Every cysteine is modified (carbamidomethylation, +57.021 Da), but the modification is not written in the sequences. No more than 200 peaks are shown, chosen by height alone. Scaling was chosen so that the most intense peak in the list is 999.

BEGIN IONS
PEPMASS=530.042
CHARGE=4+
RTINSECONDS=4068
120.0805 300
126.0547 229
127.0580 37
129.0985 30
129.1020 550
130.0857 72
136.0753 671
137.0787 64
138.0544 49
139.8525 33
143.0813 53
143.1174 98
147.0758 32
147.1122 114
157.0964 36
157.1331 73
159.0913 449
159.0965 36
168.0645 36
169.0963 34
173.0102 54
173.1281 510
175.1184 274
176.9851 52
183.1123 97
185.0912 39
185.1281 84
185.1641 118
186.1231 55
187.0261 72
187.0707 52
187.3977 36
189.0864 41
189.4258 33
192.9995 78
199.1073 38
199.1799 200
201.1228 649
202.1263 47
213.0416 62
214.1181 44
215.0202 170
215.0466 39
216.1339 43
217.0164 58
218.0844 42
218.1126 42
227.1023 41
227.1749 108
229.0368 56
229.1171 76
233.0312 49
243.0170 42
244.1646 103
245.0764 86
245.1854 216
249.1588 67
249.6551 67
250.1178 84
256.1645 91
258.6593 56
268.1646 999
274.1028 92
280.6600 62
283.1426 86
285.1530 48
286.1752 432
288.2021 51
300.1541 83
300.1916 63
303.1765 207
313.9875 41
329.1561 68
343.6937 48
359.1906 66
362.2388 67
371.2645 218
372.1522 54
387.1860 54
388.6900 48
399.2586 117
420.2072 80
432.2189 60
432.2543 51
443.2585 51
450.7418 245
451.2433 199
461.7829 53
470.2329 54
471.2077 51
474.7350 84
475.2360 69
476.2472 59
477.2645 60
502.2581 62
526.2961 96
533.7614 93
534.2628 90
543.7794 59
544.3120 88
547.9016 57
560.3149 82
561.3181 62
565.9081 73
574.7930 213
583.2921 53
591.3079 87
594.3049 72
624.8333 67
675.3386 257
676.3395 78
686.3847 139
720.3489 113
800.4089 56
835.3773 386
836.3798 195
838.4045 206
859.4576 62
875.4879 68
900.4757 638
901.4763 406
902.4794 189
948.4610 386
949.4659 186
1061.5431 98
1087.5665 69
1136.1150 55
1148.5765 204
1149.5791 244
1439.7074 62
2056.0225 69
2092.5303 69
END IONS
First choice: KISNTAAALVSLLDENDSKK, probability 0.99
Modified residues: none
Molecular formula: C90H157N25O33
Intensity explained: 21%
Backbone bonds with an ion: 12 of 19
Protein match: Nucleoporin NUP60 (NUP60, P39705)
Position in protein: 268-287
Taxon: Saccharomyces cerevisiae
Peak labels:
- 129.1020: y1-H2O
- 835.3773: y7
- 948.4610: y8
- 1149.5791: y10 13C
- 574.7930: y10^2
- 1148.5765: y10
- 836.3798: y7 13C
- 949.4659: y8 13C
- 686.3847: b7
- 147.1122: y1
- 720.3489: y6
- 1061.5431: y9
- 526.2961: b5-H2O
- 544.3120: b5
- 591.3079: y5
- 474.7350: y8^2
- 130.0857: y1-NH3
- 475.2360: y8^2 13C
- 362.2388: y3
- 477.2645: y4
- 443.2585: b4
- 343.6937: b7^2

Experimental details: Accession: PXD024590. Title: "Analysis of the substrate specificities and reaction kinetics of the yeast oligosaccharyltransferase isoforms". The sample comes from Saccharomyces cerevisiae. Proteins were subjected to digestion with trypsin. Instrument and fragmentation method: Q Exactive, HCD.